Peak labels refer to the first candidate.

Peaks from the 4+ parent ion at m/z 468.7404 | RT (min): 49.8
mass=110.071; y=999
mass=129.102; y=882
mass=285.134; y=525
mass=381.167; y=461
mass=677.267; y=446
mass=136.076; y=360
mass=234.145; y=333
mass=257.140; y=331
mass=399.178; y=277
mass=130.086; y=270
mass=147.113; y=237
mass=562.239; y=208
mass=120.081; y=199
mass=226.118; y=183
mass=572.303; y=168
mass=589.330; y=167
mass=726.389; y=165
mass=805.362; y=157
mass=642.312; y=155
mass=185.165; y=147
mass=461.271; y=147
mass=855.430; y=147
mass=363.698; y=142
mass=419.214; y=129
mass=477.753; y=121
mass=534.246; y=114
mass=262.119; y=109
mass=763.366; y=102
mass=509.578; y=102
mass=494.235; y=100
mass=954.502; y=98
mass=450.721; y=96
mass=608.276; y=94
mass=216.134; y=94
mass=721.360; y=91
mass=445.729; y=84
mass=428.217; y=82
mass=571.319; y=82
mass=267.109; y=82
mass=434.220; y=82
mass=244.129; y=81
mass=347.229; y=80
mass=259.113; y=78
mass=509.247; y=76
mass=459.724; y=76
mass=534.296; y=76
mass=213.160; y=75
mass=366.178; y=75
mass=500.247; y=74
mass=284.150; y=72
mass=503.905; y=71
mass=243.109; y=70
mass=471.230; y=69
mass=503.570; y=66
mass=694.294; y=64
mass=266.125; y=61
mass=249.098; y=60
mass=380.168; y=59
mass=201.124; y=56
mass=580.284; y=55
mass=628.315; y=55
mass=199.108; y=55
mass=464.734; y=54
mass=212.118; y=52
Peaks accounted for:
147.113 → y1
234.145 → y2
347.229 → y3
461.271 → y4
589.330 → y5
726.389 → y6
363.698 → y6^2
855.430 → y7
428.217 → y7^2
954.502 → y8
477.753 → y8^2
534.296 → y9^2
285.134 → b2
399.178 → b3
562.239 → b4
677.267 → b5
805.362 → b6
459.724 → b7^2
642.312 → b10^2
471.230 → b11^3
763.366 → b12^2
509.247 → b12^3
129.102 → y1-H2O
130.086 → y1-NH3
216.134 → y2-H2O
571.319 → y5-H2O
572.303 → y5-NH3
419.214 → y7-H2O^2
381.167 → b3-H2O
450.721 → b7-H2O^2
257.140 → a2
534.246 → a4
185.165 → IV-CO internal
201.124 → LS internal
213.160 → IV internal
243.109 → QN internal
244.129 → DK internal
249.098 → EH-H2O internal
262.119 → FN internal
266.125 → HQ internal
267.109 → EH internal
366.178 → VEH internal
380.168 → HQN internal
494.235 → VEHQ internal
110.071 → imm H
120.081 → imm F
136.076 → imm Y
509.578 → b12^3 M+1
ID: HFNYDKIVEHQNLSK
Confidence: 0.99
Elemental formula: C84H126N24O25 | Calculated mass: 1870.9326 Da | Matched intensity: 88% | Organism: Mus musculus | Order not fixed by the main ion series: H1-F2

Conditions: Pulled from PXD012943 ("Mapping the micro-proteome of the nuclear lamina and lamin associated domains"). The sample was obtained from Mus musculus. The protease used was trypsin. The measurements used LTQ Orbitrap as the mass spectrometer and HCD for fragmentation.